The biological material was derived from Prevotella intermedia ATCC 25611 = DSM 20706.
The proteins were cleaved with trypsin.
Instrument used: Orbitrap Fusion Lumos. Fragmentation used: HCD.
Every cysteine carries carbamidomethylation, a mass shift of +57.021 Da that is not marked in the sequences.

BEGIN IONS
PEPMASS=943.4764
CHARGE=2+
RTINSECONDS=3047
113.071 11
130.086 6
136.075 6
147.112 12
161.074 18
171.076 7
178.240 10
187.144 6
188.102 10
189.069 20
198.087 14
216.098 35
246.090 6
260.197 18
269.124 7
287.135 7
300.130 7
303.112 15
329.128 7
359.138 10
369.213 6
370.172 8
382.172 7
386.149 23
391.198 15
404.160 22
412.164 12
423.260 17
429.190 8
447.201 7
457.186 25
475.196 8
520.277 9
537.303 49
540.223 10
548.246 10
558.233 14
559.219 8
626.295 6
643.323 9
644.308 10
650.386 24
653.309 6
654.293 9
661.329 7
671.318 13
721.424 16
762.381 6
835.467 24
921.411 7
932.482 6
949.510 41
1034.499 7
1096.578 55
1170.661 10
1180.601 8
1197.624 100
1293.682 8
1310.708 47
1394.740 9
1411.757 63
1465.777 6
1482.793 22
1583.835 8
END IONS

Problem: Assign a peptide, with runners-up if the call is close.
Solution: GMNTATLTFNNALNYLK, confident, 99%

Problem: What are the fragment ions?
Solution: [(147.112, "y1"), (260.197, "y2"), (423.260, "y3"), (537.303, "y4"), (650.386, "y5"), (721.424, "y6"), (835.467, "y7"), (949.510, "y8"), (1096.578, "y9"), (1197.624, "y10"), (1310.708, "y11"), (1411.757, "y12"), (1482.793, "y13"), (1583.835, "y14"), (189.069, "b2"), (303.112, "b3"), (404.160, "b4"), (475.196, "b5"), (130.086, "y1-NH3"), (520.277, "y4-NH3"), (932.482, "y8-NH3"), (1180.601, "y10-NH3"), (1293.682, "y11-NH3"), (1394.740, "y12-NH3"), (1465.777, "y13-NH3"), (386.149, "b4-H2O"), (457.186, "b5-H2O"), (558.233, "b6-H2O"), (559.219, "b6-NH3"), (671.318, "b7-H2O"), (161.074, "a2"), (447.201, "a5"), (188.102, "internal NT-CO"), (198.087, "internal NT-H2O"), (216.098, "internal NT"), (246.090, "internal MN"), (269.124, "internal NTA-H2O"), (287.135, "internal NTA"), (300.130, "internal NNA"), (391.198, "internal LNY"), (136.075, "imm(Y)")]

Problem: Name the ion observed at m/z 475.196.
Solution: Peak m/z 475.196 -> b5: the first 5 residues (GMNTA), charge 1+.